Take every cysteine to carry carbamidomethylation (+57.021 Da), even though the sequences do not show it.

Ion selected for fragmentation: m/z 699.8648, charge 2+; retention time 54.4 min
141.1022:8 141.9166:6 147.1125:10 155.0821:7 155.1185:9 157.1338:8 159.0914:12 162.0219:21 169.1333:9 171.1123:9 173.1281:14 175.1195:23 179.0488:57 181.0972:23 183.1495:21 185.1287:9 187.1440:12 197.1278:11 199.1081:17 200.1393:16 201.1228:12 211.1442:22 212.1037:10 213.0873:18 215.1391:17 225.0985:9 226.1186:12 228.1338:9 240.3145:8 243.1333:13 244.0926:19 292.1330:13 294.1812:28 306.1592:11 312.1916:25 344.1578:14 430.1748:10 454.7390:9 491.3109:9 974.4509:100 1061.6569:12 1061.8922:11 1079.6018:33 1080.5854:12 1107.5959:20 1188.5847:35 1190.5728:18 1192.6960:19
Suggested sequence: LPTIPRPNMSIC - very likely
Chemical formula: C60H103N17O17S2
Theoretical neutral mass: 1397.7159 Da
Intensity explained: 44%
Precursor neutral mass: 1397.715 Da
Cleavage: one end was not made by the enzyme
Residues whose order the peaks leave open: L1-P2, P5-S10
Annotation: {"179.0488": "y1", "292.1330": "y2", "974.4509": "y8", "1188.5847": "y10", "211.1442": "b2", "312.1916": "b3", "1107.5959": "b10", "294.1812": "b3-H2O", "183.1495": "a2", "1079.6018": "a10", "430.1748": "internal PNMS"}

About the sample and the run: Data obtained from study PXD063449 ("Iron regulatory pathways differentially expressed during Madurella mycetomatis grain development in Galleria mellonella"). The sample was sourced from Madurella mycetomatis. Conditions of this sample: strain: MM55; material: mycelia; treatment: iron limitation; time: 7 days; medium: iron-deplete yeast nitrogen base with glucose and glutamine, pH 6.5; extract: SDS lysate, FASP tryptic digest. The digest was prepared with trypsin. The instrument in this experiment was Q Exactive; ions were fragmented by HCD.